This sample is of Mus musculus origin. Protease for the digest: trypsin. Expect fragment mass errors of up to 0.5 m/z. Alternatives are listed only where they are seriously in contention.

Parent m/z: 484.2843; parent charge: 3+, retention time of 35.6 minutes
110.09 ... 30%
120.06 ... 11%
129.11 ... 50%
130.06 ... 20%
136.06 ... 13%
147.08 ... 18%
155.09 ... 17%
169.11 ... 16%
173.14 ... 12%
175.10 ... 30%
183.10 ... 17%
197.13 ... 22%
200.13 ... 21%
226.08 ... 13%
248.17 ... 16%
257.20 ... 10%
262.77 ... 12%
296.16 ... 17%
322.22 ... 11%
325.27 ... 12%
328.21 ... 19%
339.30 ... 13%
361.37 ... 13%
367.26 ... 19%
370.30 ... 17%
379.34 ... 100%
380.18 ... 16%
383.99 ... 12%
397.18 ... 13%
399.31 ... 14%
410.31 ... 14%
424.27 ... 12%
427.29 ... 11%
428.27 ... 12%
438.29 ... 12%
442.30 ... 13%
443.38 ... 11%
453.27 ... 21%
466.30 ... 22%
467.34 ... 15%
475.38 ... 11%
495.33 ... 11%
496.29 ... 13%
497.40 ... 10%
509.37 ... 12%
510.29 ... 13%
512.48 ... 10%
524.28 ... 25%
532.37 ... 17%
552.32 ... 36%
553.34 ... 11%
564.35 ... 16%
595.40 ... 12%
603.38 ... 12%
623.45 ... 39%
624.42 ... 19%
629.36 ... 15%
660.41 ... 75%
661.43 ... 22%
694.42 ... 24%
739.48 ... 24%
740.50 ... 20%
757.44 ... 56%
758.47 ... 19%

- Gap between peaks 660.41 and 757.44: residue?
  It works out to 97.03, which fits proline (P) (residue mass 97.05).

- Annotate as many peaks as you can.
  {"b2 or y1-H2O": 129.11, "y1": 147.08, "y2": 248.17, "b3": 257.20, "y3": 361.37, "y8^2": 379.34, "b5": 453.27, "y4": 475.38, "y5": 532.37, "b6": 552.32, "b6 isotope": 553.34, "y6": 603.38, "b7": 623.45, "b7 isotope": 624.42, "y7": 660.41, "y7 isotope": 661.43, "b8": 694.42, "y8": 757.44, "y8 isotope": 758.47}

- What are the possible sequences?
  AGKPVVAAPGAGNLTK (prob. 99%)

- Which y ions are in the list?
  y1, y2, y3, y4, y5, y6, y7 and y8.

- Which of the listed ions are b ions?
  b3, b5, b6, b7 and b8.

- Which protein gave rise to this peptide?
  Filamin-A-interacting protein 1 (Filip1, Q9CS72), residues 1169 to 1184.

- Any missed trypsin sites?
  No missed sites.